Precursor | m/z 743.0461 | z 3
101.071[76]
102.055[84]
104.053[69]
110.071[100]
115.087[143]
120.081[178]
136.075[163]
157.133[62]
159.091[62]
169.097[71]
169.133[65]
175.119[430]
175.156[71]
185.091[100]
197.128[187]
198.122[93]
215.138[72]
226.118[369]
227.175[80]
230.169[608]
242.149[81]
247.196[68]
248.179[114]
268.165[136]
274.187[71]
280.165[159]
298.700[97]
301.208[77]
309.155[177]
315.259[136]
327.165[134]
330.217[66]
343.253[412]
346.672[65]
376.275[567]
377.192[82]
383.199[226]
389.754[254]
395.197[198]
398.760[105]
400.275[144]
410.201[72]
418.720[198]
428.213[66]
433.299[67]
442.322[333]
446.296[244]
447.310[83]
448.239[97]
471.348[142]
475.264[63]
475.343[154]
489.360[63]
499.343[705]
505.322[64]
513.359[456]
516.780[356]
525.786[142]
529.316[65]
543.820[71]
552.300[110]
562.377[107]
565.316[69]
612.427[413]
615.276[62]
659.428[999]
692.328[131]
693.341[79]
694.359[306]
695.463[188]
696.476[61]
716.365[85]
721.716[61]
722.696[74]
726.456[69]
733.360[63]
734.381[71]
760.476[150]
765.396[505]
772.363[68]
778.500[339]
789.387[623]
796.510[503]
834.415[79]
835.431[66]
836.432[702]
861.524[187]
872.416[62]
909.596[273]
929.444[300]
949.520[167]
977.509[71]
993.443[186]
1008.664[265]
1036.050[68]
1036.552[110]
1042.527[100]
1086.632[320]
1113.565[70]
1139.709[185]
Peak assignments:
102.055  imm(E)
104.053  imm(M)
120.081  imm(F)
136.075  imm(Y)
175.119  y1
230.169  tag ion
242.149  internal ALG
301.208  b1
346.672  y6(2+)
395.197  y7(2+)
565.316  b3
615.276  internal PPASFD
692.328  y6
694.359  b4
721.716  parent-CH4SO(3+)
765.396  b5
772.363  y7-NH3
789.387  y7
836.432  b6
929.444  y9-CH4SO
949.520  b7
993.443  y9
1042.527  y10-CH4SO
1113.565  y11-CH4SO
Possible peptides:
  (tmt)-ATYEAALTALGM(ox)PPASFDR: confident, 99%
Mods: a TMT 6/10/11-plex tag on the N-terminus and oxidation on M12 | Monoisotopic mass: 2226.1194 Da | Bonds covered: 10 of 18 | Precursor neutral mass: 2226.116 Da | Order not shown by the fragments: T2-Y3, T8-L10, G11-M12, P14-D18

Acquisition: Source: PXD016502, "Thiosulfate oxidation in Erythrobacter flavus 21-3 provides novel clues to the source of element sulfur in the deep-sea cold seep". The sample derives from Qipengyuania flava. Sample conditions: strain: 21-3; genome: CP032228; material: cells; genotype: wild type; medium: 2216E marine broth in artificial seawater. enzyme=trypsin. Fragmentation by HCD; spectra measured on Q Exactive Plus.